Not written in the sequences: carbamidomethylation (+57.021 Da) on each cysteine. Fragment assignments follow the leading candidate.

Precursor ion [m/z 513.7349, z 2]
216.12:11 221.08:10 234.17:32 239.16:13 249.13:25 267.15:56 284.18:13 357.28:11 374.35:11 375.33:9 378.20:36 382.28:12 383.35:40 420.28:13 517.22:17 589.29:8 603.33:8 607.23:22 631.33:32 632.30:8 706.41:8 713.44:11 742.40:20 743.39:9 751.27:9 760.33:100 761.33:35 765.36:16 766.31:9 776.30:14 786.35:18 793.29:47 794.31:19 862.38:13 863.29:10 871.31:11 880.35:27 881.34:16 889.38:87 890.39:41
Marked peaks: [(216.12, "y_2-H2O+"), (234.17, "y_2+"), (239.16, "a_2+"), (249.13, "b_2-H2O+"), (267.15, "b_2+"), (378.20, "b_3-H2O+"), (420.28, "y_3+"), (517.22, "y_4+"), (589.29, "b_5-H2O+"), (607.23, "b_5+"), (631.33, "y_5+"), (632.30, "y_5+ 13C"), (760.33, "y_6+"), (761.33, "y_6+ 13C"), (765.36, "a_6+"), (776.30, "b_6-NH3+"), (793.29, "b_6+"), (794.31, "b_6+ 13C"), (862.38, "b_7-H2O+"), (880.35, "b_7+"), (881.34, "b_7+ 13C"), (889.38, "y_7+"), (890.39, "y_7+ 13C")]
Proposed peptide: HEENPWSK (confidence 0.99)
Mods: none | Cleavages seen: 7 of 7 | Source protein: (2Fe-2S) ferredoxin domain-containing protein (Bd0550, Q6MQC5)

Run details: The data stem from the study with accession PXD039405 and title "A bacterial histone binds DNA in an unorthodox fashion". Recorded for this sample: organism: Bdellovibrio bacteriovorus; material: cells; extract: sucrose gradient top fraction (soluble cytosolic proteins); method: LTQ Orbitrap Velos, CID, 120 min stepped gradient. The proteins were cleaved with trypsin. Fragmentation type: CID. MS2 resolution: low (0.5 m/z tolerance).